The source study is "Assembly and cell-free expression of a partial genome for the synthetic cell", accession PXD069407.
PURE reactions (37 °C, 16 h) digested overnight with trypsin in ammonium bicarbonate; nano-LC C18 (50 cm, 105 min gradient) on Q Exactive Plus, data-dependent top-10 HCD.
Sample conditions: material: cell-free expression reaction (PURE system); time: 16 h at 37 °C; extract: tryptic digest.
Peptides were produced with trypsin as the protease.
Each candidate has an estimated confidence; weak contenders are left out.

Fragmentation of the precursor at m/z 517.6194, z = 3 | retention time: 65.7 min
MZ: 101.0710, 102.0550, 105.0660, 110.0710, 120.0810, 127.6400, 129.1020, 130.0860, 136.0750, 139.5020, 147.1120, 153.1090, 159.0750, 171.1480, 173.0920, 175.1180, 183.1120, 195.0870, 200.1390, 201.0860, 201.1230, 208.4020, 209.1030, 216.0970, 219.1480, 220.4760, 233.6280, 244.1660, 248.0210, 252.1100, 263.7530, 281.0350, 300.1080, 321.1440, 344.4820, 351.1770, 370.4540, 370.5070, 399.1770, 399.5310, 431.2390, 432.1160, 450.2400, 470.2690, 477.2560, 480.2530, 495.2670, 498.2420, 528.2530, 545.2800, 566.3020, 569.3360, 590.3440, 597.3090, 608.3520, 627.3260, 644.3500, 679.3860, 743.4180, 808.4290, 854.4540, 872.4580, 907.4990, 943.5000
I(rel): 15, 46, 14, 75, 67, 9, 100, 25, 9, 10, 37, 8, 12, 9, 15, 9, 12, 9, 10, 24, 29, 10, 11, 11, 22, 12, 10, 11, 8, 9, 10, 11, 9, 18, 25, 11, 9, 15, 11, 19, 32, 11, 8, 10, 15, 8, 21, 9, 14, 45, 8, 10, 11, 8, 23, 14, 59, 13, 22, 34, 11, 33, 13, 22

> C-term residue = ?
Lysine, i.e. K.

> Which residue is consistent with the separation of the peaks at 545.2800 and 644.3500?
The peaks are 99.0700 apart, matching valine (V) with residue mass 99.0684.

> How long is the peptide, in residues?
Length: 14 residues.

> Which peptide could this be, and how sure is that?
KAHGTIAEVVNHFK
Assignment confidence: 0.99

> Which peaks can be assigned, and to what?
y1 +K	147.1120
y3 +HF	431.2390
y4 +N	545.2800
y5 +V	644.3500
y6 +V	743.4180
y7 +E	872.4580
y8 +A	943.5000
b2 +KA	200.1390
b5 +HGT	495.2670
b6 +I	608.3520
b7 +A	679.3860
b8 +E	808.4290
b9 +V	907.4990
y1-H2O	129.1020
y1-NH3	130.0860
y4-NH3	528.2530
y5-NH3	627.3260
y7-H2O	854.4540
b2-NH3	183.1120
b5-H2O	477.2560
b6-H2O	590.3440
int GT	159.0750
int AE-CO	173.0920
int HG	195.0870
int AE	201.0860
int AH	209.1030
int NH	252.1100
int VNH	351.1770
int NHF	399.1770
int VNHF	498.2420
imm. E	102.0550
imm. H	110.0710
imm. F	120.0810

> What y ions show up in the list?
y1, y3, y4, y5, y6, y7 and y8.

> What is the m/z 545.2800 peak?
m/z 545.2800 corresponds to y4, i.e. the last 4 residues (NHFK), charge 1+.